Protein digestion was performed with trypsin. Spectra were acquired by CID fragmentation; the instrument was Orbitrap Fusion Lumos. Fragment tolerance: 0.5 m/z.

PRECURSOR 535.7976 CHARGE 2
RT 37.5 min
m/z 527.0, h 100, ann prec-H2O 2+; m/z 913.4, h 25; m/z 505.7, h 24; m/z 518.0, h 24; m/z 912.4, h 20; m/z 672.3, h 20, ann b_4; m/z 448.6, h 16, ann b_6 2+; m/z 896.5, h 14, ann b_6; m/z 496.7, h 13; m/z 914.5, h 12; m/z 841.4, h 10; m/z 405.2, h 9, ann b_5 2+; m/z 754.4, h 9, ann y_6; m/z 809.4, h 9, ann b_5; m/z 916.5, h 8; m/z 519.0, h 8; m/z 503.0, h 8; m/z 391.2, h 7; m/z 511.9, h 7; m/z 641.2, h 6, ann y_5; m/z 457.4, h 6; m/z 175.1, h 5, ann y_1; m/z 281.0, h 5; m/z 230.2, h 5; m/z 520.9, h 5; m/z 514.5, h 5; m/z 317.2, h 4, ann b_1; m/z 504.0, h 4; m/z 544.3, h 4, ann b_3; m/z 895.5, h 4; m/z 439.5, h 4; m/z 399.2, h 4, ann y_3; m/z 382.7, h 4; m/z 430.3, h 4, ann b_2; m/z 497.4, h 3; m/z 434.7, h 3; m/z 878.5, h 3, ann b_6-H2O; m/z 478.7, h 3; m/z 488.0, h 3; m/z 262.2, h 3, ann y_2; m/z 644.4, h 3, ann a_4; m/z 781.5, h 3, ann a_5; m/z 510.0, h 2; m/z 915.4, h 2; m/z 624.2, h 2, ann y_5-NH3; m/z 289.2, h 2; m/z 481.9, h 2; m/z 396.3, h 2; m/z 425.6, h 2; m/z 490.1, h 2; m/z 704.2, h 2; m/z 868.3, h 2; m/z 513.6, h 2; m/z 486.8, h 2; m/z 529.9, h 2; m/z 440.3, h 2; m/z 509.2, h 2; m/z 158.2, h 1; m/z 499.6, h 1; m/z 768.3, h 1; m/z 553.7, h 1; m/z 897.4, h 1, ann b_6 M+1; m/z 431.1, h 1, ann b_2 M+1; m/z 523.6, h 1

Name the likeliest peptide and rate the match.
(tmt)-SLNQHSR
Estimated confidence: 0.99

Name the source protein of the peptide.
NAD kinase 2, mitochondrial (Nadk2, Q1HCL7), residues 227 to 233.

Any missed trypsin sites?
No.